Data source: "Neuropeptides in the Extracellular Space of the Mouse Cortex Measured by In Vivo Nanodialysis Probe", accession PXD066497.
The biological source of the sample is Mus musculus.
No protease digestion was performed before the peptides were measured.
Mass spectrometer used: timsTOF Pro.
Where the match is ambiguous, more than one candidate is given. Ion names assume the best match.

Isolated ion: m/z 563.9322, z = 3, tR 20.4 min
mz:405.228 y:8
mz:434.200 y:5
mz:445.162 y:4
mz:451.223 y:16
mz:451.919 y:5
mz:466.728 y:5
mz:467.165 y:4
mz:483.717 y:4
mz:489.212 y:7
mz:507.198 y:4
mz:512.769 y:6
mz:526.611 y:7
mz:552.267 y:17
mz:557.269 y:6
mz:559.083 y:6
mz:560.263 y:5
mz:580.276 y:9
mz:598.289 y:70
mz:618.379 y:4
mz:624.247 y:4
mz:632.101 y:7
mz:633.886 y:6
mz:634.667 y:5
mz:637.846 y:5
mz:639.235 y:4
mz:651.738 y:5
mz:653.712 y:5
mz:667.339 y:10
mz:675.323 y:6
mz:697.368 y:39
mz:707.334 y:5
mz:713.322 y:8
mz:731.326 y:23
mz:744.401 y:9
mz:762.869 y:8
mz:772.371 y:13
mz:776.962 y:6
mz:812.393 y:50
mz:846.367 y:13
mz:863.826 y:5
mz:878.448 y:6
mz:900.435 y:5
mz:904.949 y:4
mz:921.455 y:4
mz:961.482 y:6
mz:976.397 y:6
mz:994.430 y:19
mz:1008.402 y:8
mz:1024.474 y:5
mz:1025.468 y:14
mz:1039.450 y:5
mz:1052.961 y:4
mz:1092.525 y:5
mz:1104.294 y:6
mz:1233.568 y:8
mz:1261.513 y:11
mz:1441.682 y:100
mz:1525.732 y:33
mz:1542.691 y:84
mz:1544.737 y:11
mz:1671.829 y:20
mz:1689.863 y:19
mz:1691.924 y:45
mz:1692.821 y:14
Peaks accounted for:
| m/z | ion |
|---|---|
| 451.22 | y3+ +REF |
| 598.29 | y4+ +F |
| 697.37 | y5+ +V |
| 812.39 | y6+ +D |
| 1024.47 | y8+ +PD |
| 1441.68 | y11+ +FRN |
| 1092.53 | b9+ |
| 762.87 | b12++ +FRE |
| 434.20 | y3-NH3+ |
| 1525.73 | y12-NH3+ |
| 976.40 | b8-NH3+ |
Shortlist: {"FTFRNPDDVFREF": 0.90}
Modifications: none
Calculated monoisotopic mass: 1688.7947 Da
Intensity explained: 39%
Bond coverage: 7 of 12
Protein match: DnaJ homolog subfamily B member 6 (Dnajb6, O54946)
Location: 92-104
Species: Mus musculus